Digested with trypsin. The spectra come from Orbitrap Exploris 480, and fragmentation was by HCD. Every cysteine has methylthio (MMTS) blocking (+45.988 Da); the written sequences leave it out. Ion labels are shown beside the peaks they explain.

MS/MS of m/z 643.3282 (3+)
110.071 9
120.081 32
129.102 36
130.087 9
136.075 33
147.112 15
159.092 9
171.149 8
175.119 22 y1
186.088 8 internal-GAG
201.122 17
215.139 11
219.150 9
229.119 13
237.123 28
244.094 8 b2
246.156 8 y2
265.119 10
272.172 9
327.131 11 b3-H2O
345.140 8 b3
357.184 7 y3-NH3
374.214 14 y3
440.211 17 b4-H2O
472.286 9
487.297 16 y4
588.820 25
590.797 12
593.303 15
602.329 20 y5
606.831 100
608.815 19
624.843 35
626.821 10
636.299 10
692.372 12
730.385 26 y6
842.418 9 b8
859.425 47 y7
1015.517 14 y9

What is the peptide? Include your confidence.
ENTIIVDGAGVEQDIQAR
Match probability: 99%
Alternative assignments: none close